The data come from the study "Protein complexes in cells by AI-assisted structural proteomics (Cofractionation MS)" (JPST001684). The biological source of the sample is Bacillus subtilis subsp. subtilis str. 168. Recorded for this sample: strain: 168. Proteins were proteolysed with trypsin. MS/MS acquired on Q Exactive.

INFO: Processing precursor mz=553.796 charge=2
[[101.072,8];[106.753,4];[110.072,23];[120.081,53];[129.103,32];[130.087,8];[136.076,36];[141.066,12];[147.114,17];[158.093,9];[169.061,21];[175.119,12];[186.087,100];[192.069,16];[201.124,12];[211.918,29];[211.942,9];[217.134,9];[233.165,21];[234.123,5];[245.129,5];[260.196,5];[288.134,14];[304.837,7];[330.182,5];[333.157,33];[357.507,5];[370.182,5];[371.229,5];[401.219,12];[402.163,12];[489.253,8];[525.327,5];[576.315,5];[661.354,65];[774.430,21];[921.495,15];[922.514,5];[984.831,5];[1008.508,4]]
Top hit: ANFISADQIK
Probability: 99%
Formula: C49H79N13O16
Calculated mass: 1105.5768 Da
Intensity explained: 62%
Source protein: Bifunctional protein FolD (folD, P54382)
Species: Bacillus subtilis
Residues whose order the peaks leave open: A1-N2, S5-Q8
Labelled peaks:
101.072 → immonium Q
120.081 → immonium F
129.103 → y1-H2O
130.087 → y1-NH3
147.114 → y1
158.093 → a2
169.061 → b2-NH3
186.087 → b2
201.124 → IS internal
260.196 → y2
333.157 → b3
371.229 → y3-NH3
402.163 → SADQ internal
661.354 → y6
774.430 → y7
921.495 → y8